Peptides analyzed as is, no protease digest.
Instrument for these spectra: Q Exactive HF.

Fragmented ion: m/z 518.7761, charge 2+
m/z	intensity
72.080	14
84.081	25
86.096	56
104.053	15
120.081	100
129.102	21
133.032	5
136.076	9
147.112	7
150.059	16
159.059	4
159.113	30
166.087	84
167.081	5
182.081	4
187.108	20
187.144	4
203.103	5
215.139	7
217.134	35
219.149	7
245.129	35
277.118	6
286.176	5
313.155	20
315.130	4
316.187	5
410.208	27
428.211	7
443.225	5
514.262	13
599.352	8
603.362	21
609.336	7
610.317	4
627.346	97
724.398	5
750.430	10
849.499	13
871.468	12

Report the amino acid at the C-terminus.
Residue: phenylalanine (F).

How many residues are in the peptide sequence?
9 amino acid residues.

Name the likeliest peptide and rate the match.
KAQDALPFF
Probability: 99%

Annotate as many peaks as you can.
166.087 y1; 313.155 y2; 410.208 y3; 443.225 b4; 514.262 b5; 627.346 b6; 724.398 b7; 871.468 b8; 609.336 b6-H2O; 610.317 b6-NH3; 599.352 a6; 217.134 internal PF-CO; 245.129 internal PF; 315.130 internal AQD; 428.211 internal QDAL; 84.081 imm K-NH3; 86.096 imm L/I; 120.081 imm F

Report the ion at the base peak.
That peak, m/z 120.081, is imm F: the immonium ion of phenylalanine.

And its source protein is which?
Cytoskeleton-associated protein 5 (CKAP5, Q14008, Homo sapiens), residues 1037 to 1045.

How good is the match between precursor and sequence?
Using the theoretical m/z of 518.7767, one obtains an error of -1.2 ppm.